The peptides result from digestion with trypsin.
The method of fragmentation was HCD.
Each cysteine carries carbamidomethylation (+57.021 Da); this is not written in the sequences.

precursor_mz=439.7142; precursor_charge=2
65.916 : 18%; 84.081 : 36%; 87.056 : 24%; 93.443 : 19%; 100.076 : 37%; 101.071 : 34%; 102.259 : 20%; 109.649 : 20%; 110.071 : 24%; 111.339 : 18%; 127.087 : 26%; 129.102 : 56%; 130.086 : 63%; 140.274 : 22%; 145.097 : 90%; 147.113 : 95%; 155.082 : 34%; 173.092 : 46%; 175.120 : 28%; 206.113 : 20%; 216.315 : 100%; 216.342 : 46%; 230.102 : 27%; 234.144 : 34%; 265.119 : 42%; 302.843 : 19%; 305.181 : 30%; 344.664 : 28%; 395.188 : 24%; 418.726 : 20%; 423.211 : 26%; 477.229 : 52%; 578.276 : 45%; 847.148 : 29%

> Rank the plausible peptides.
ATQTGDASK, 0.99

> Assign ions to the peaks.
{"imm K-NH3": 84.081, "imm Q": 101.071, "y1-H2O": 129.102, "y1-NH3": 130.086, "a2": 145.097, "y1": 147.113, "b2-H2O": 155.082, "b2": 173.092, "y2": 234.144, "y3": 305.181, "y7-H2O^2": 344.664, "y8-H2O^2": 395.188, "y5": 477.229, "y6": 578.276}

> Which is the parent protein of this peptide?
Filamin-B (Flnb, Q80X90), residues 1608 to 1616.

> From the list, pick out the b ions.
b2.